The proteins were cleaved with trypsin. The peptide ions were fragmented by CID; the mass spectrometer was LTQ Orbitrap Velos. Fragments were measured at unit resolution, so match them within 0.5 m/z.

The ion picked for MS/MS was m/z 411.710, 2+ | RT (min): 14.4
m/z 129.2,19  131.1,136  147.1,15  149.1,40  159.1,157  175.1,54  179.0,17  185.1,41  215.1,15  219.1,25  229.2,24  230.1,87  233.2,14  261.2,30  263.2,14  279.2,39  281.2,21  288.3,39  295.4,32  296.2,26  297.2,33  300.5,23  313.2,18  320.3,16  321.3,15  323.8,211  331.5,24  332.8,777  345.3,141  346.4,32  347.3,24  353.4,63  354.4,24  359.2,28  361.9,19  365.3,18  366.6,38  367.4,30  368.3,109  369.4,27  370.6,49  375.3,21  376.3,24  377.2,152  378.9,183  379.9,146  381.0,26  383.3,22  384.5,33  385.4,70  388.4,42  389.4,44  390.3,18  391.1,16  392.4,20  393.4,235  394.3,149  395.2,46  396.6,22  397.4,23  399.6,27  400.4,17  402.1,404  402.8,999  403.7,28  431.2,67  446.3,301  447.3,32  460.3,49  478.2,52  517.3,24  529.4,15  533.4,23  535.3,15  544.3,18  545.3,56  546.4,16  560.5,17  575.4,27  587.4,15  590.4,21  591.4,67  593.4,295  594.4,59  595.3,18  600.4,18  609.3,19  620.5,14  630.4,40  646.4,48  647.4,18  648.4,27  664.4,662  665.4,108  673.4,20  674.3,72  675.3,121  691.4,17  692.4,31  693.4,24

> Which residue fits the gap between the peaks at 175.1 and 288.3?
It works out to 113.2, which fits leucine or isoleucine (L/I) (residue mass 113.1).

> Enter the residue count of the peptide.
It contains 8 residues.

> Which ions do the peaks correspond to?
y1 +R: 175.1
y2 +L: 288.3
y3 +G: 345.3
y4 +T: 446.3
y5 +M[+15.9949]: 593.4
y6 +A: 664.4
y6++: 332.8
y7++ +A: 368.3
b2 +SA: 159.1
b3 +A: 230.1
b4 +M[+15.9949]: 377.2
b5 +T: 478.2
b7 +GL: 648.4
y5-H2O: 575.4
y6-H2O: 646.4
y6-H2O++: 323.8
b4-H2O: 359.2
b5-H2O: 460.3
b6-H2O: 517.3
b7-H2O: 630.4
a2: 131.1
precursor-H2O++: 402.8
y4 isotope: 447.3
y5 isotope: 594.4
y6 isotope: 665.4

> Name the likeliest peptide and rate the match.
  SAAM[+15.9949]TGLR (secure)

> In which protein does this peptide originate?
Aminotransferase (aspC, Q18CJ7), residues 236 to 243.